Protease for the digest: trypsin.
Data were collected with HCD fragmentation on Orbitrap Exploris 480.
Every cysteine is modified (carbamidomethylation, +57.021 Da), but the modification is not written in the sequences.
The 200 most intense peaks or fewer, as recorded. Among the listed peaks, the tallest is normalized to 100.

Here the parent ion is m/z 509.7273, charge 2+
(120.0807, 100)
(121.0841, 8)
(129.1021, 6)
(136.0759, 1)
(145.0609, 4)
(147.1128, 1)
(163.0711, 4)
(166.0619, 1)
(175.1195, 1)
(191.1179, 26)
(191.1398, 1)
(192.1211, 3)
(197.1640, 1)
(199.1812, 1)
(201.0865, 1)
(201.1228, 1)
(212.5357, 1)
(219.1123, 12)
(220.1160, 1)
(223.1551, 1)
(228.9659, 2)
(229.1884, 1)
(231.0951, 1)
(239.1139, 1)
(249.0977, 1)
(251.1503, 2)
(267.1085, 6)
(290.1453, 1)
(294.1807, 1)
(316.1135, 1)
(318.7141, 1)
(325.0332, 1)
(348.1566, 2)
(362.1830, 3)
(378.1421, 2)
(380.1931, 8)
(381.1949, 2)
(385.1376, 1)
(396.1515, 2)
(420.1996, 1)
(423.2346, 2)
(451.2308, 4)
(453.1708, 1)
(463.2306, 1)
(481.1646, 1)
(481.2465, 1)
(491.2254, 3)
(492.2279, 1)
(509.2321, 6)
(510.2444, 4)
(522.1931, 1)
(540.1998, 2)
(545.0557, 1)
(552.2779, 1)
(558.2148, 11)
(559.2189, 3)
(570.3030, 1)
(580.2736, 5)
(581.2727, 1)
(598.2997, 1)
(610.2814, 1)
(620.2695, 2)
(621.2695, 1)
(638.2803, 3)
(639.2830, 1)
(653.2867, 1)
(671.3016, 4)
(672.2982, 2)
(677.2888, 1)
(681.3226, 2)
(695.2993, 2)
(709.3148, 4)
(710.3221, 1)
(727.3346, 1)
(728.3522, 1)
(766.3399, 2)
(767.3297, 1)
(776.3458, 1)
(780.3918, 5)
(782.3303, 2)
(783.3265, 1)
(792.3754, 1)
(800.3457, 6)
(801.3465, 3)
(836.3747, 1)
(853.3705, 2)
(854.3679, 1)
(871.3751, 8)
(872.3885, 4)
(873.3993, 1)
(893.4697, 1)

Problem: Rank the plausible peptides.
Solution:
1. FAEIHEEGS (confidence 0.99)

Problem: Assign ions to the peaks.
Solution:
imm. F 120.0807
imm. F iso1 121.0841
y2-H2O 145.0609
y2 163.0711
a2 191.1179
a2 iso1 192.1211
int(AE) 201.0865
b2 219.1123
b2 iso1 220.1160
int(IH-CO) 223.1551
int(HE-CO) 239.1139
int(HE-H2O) 249.0977
int(IH) 251.1503
int(HE) 267.1085
int(EEG) 316.1135
b3 348.1566
int(EIH-H2O) 362.1830
int(HEE-H2O) 378.1421
int(EIH) 380.1931
int(EIH) iso1 381.1949
int(HEE) 396.1515
int(AEIH) 451.2308
int(HEEG) 453.1708
int(EIHE) 509.2321
y5-H2O 540.1998
y5 558.2148
y5 iso1 559.2189
a5 570.3030
b5 598.2997
y6-H2O 653.2867
y6 671.3016
b6 727.3346
y7-H2O 782.3303
y7-H2O iso1 783.3265
y7 800.3457
y7 iso1 801.3465
y8-H2O 853.3705
y8-H2O iso1 854.3679
y8 871.3751

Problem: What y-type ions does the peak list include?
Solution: y2, y5, y6, y7 and y8.

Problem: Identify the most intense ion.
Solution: The ion imm. F gives the peak at m/z 120.0807; it corresponds to the immonium ion of phenylalanine.

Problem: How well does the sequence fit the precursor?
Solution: Theoretical m/z 509.7274; mass error -0.3 ppm.